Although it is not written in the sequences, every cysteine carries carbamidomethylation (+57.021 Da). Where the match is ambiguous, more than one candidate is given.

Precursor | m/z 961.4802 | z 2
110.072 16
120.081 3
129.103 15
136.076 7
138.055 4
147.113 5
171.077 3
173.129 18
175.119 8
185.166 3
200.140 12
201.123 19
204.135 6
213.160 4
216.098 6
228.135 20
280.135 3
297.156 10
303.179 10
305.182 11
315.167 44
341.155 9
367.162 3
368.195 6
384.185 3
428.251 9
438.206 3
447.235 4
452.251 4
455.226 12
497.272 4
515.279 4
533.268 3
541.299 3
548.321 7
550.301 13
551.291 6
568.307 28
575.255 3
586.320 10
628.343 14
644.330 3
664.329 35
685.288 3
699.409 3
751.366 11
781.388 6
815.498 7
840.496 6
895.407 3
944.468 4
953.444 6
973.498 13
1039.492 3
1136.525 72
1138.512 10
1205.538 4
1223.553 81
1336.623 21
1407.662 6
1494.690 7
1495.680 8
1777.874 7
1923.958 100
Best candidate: SINLSAISPSSNSPDFTGK [0.99]
PTMs: none | Theoretical neutral mass: 1920.9429 Da | Intensity explained: 58% | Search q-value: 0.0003 | Species: Trypanosoma brucei | Order taken from the database: S1-I2, P9-N12, P14-D15
Annotated peaks: y(1) = 147.113, y(2) = 204.135, y(3) = 305.182, y(4) = 452.251, y(6) = 664.329, y(7) = 751.366, y(11) = 1136.525, y(12) = 1223.553, y(13) = 1336.623, y(14) = 1407.662, y(15) = 1494.690, b(2) = 201.123, b(3) = 315.167, b(4) = 428.251, b(5) = 515.279, b(6) = 586.320, b(7) = 699.409, y(1)-H2O = 129.103, y(12)-H2O = 1205.538, b(3)-H2O = 297.156, b(5)-H2O = 497.272, b(6)-H2O = 568.307, a(2) = 173.129, internal IN-CO = 200.140, internal IN = 228.135, immonium F = 120.081

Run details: Sample source (organism): Trypanosoma brucei. Experimental condition: material: cells; time: bloodstream form. enzyme=trypsin. Source instrument: Q Exactive. Processing: isotope clusters collapsed and converted to charge 1; other peaks left as measured.